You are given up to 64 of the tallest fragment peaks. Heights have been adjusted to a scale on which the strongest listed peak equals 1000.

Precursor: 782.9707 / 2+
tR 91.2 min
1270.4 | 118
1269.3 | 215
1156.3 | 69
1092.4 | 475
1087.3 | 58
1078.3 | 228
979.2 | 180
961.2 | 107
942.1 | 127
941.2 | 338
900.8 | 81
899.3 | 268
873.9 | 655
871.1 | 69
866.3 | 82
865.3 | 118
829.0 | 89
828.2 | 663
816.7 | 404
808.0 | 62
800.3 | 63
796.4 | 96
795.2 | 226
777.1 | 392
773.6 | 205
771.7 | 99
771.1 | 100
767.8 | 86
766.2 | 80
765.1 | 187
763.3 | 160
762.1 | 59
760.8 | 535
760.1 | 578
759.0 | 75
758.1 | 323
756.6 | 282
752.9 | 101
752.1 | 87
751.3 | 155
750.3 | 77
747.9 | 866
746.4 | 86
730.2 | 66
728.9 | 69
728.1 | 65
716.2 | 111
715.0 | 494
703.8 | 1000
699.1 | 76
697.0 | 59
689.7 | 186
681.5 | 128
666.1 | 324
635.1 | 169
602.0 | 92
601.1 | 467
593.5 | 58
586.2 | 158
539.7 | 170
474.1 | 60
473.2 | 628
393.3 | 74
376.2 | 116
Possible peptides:
1) (tmt)-YTGDVTILPK(tmt), confident
PTMs: a TMT 6/10/11-plex tag on the N-terminus and a TMT 6/10/11-plex tag on K10 | Monoisotopic mass: 1563.9278 Da | Precursor mass error: -0.6 ppm | Share of listed intensity explained: 22% | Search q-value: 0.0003 | Measured neutral mass: 1563.927 Da | Order not shown by the fragments: T2-D4
Annotation: 376.2 y(1) | 393.3 b(1) | 473.2 y(2) | 474.1 y(2) isotope | 586.2 y(3) | 666.1 b(4) | 699.1 y(4) | 765.1 b(5) | 766.2 b(5) isotope | 773.6 p-H2O 2+ | 800.3 y(5) | 899.3 y(6) | 961.2 b(7)-H2O | 979.2 b(7) | 1092.4 b(8)

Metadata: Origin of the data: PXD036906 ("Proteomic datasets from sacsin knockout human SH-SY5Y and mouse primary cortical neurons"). The sample was prepared from Mus musculus. The sample was digested using trypsin. Fragmentation was done with CID. Fragment masses are of low resolution, good to about 0.5 m/z.